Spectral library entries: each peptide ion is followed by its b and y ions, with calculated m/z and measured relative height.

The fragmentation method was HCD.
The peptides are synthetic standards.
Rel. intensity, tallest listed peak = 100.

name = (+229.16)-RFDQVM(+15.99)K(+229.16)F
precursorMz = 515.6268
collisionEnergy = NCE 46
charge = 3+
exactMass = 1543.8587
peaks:
324.687; 100 (b3^2+) / 648.367; 38 (b3) / 523.344; 14 (y2) / 776.425; 11 (b4)
193.639; 10 (b1^2+) / 388.716; 10 (b4^2+) / 386.271; 9 (b1) / 533.340; 5 (b2)
875.494; 4 (b5) / 166.086; 3 (y1) / 438.250; 3 (b5^2+) / 449.257; 1 (y5^2+)

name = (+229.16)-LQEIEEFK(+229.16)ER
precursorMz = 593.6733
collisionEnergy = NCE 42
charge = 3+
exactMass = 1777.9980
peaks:
600.355; 100 (b3) / 175.119; 89 (y1) / 471.313; 49 (b2) / 343.254; 48 (b1)
842.482; 28 (b5) / 713.440; 27 (b4) / 802.950; 24 (b9^2+) / 404.748; 23 (y4^2+)
971.525; 21 (b6) / 469.269; 20 (y5^2+) / 590.332; 17 (y7^2+) / 1066.573; 17 (y6)
718.883; 16 (y9^2+) / 1179.657; 13 (y7) / 808.488; 11 (y4) / 937.530; 11 (y5)
738.429; 9 (b8^2+) / 1308.700; 9 (y8) / 304.162; 8 (y2) / 1118.593; 7 (b7)
654.854; 5 (y8^2+) / 661.419; 5 (y3) / 1436.758; 4 (y9) / 533.790; 3 (y6^2+)
331.213; 2 (y3^2+)

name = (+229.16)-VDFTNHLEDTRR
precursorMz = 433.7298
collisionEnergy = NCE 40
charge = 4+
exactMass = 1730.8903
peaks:
444.266; 100 (b2) / 216.638; 89 (y3^2+) / 175.119; 45 (y1) / 329.239; 19 (b1)
591.334; 18 (b3) / 806.425; 18 (b5) / 395.214; 11 (y6^2+) / 463.744; 9 (y7^2+)
692.382; 9 (b4) / 274.151; 4 (y4^2+) / 338.672; 4 (y5^2+) / 432.268; 4 (y3)
166.114; 3 (y2^2+) / 789.421; 3 (y6) / 472.245; 2 (b6^2+) / 520.765; 2 (y8^2+)
676.337; 2 (y5) / 547.295; 1 (y4) / 571.289; 1 (y9^2+)

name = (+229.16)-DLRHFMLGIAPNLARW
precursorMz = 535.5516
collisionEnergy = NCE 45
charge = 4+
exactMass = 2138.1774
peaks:
600.331; 100 (b8^2+) / 515.279; 45 (b6^2+) / 659.362; 39 (y5) / 756.415; 30 (y6)
449.758; 28 (b5^2+) / 432.235; 25 (y3) / 545.319; 21 (y4) / 571.821; 17 (b7^2+)
345.197; 14 (b1) / 656.873; 12 (b9^2+) / 376.224; 11 (b4^2+) / 361.198; 8 (y2)
1199.656; 8 (b8) / 378.711; 7 (y6^2+) / 614.382; 7 (b3) / 827.452; 6 (y7)
205.097; 4 (y1) / 438.251; 4 (b9^3+) / 692.392; 4 (b10^2+) / 307.695; 3 (b3^2+)

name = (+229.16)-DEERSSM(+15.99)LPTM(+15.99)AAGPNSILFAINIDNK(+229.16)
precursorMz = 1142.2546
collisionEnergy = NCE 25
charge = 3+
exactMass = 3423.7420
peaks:
832.473; 100 (y5) / 490.319; 73 (y2) / 1131.551; 73 (b19^2+) / 1163.662; 73 (y8)
1016.594; 64 (y7) / 1075.009; 64 (b18^2+) / 1205.085; 64 (b20^2+) / 1276.746; 64 (y9)
945.557; 55 (y6) / 1240.604; 55 (b21^2+) / 605.346; 45 (y3) / 1297.146; 45 (b22^2+)
840.892; 36 (b13^2+) / 1116.598; 36 (y19^2+) / 1411.741; 36 (y24^2+) / 1468.223; 36 (b25^2+)
718.430; 27 (y4) / 869.403; 27 (b14^2+) / 1193.567; 27 (b8) / 345.197; 18 (b1)
376.276; 18 (y1) / 844.483; 18 (y13^2+) / 872.993; 18 (y14^2+) / 1354.167; 18 (b23^2+)
1410.709; 18 (b24^2+) / 474.240; 9 (b2) / 597.287; 9 (b8^2+) / 769.855; 9 (b11^2+)
805.374; 9 (b12^2+) / 974.951; 9 (b16^2+) / 1540.783; 9 (y26^2+) / 1744.979; 9 (y14)

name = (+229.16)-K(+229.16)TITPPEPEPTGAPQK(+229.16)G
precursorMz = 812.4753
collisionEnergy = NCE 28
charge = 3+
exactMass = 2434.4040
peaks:
613.381; 100 (b7^2+) / 658.409; 98 (y4) / 492.787; 97 (y8^2+) / 767.409; 90 (y13^2+)
726.429; 89 (b9^2+) / 902.608; 63 (b4) / 605.835; 53 (y10^2+) / 984.568; 52 (y8)
451.807; 48 (b4^2+) / 1225.756; 35 (b7) / 1210.663; 24 (y10) / 329.708; 22 (y4^2+)
889.509; 22 (b13^2+) / 786.467; 21 (y6) / 801.560; 17 (b3) / 1451.851; 13 (b9)
661.908; 11 (b8^2+) / 401.284; 10 (b3^2+) / 729.446; 10 (y5) / 853.990; 10 (b12^2+)
887.515; 9 (y7) / 433.297; 8 (y2) / 825.479; 8 (b11^2+) / 500.334; 6 (b5^2+)
587.428; 5 (b1) / 817.933; 5 (y14^2+) / 688.476; 4 (b2) / 1113.610; 4 (y9)
561.356; 3 (y3) / 1436.758; 3 (y12) / 1533.811; 3 (y13) / 344.742; 2 (b2^2+)
365.226; 2 (y5^2+) / 444.261; 2 (y7^2+) / 548.860; 2 (b6^2+) / 557.309; 2 (y9^2+)
718.883; 2 (y12^2+) / 1339.706; 2 (y11)

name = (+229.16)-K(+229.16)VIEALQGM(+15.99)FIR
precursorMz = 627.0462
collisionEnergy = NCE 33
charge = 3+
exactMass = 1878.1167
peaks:
464.815; 100 (b4^2+) / 500.334; 87 (b5^2+) / 400.294; 77 (b3^2+) / 556.876; 69 (b6^2+)
343.752; 64 (b2^2+) / 620.905; 63 (b7^2+) / 649.416; 63 (b8^2+) / 175.119; 50 (y1)
294.218; 33 (b1^2+) / 722.934; 27 (b9^2+) / 639.328; 17 (y5) / 767.387; 13 (y6)
435.271; 9 (y3) / 796.468; 9 (b10^2+) / 951.508; 9 (y8) / 288.203; 7 (y2)
1080.551; 7 (y9) / 880.471; 6 (y7) / 928.623; 6 (b4) / 1112.744; 6 (b6)
999.660; 4 (b5) / 1193.635; 4 (y10) / 686.497; 3 (b2) / 799.581; 3 (b3)
853.010; 3 (b11^2+) / 1292.703; 1 (y11)

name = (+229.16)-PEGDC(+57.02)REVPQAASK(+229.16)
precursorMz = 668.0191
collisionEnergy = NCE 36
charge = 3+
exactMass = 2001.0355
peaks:
687.872; 100 (y10^2+) / 628.314; 77 (b4) / 830.493; 57 (y6) / 605.382; 28 (y4)
534.345; 18 (y3) / 463.308; 17 (y2) / 456.266; 16 (b2) / 537.248; 16 (b7^2+)
415.750; 15 (y6^2+) / 773.896; 15 (y12^2+) / 376.276; 13 (y1) / 472.727; 9 (b6^2+)
699.338; 8 (b10^2+) / 586.782; 7 (b8^2+) / 733.441; 6 (y5) / 838.417; 6 (y13^2+)
1172.557; 5 (b8) / 513.287; 4 (b3) / 734.856; 4 (b11^2+) / 770.375; 4 (b12^2+)
788.345; 4 (b5) / 745.385; 3 (y11^2+) / 813.891; 3 (b13^2+) / 1058.604; 3 (y8)
1073.488; 3 (b7) / 607.856; 2 (y9^2+) / 635.308; 2 (b9^2+)

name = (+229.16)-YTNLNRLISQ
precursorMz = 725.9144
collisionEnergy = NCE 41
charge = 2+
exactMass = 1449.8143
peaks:
608.324; 100 (b3) / 721.408; 56 (b4) / 496.280; 44 (b6^2+) / 393.234; 43 (b1)
835.451; 39 (b5) / 1058.595; 34 (y9) / 494.281; 31 (b2) / 234.108; 29 (y2)
147.076; 21 (y1) / 957.548; 19 (y8) / 652.880; 13 (b9^2+) / 730.421; 10 (y6)
843.505; 10 (y7) / 552.822; 9 (b7^2+) / 616.378; 9 (y5) / 1104.636; 4 (b7)

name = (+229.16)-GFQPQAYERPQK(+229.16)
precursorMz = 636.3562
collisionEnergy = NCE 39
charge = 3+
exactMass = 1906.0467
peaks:
562.319; 100 (b3) / 601.387; 76 (y3) / 673.375; 46 (y9^2+) / 434.260; 38 (b2)
376.276; 30 (y1) / 287.192; 23 (b1) / 379.248; 20 (y4^2+) / 653.841; 17 (b9^2+)
858.467; 16 (b6) / 301.197; 13 (y3^2+) / 787.430; 13 (b5) / 1345.743; 12 (y9)
504.334; 10 (y2) / 737.404; 8 (y10^2+) / 560.819; 5 (y7^2+) / 1021.530; 4 (b7)
1150.573; 4 (b8) / 443.769; 3 (y5^2+) / 525.301; 3 (y6^2+) / 757.488; 3 (y4)
766.396; 3 (b11^2+) / 810.938; 3 (y11^2+) / 1049.594; 3 (y6) / 1120.631; 3 (y7)
624.849; 2 (y8^2+) / 659.371; 2 (b4) / 886.531; 2 (y5) / 1248.690; 2 (y8)
702.367; 1 (b10^2+)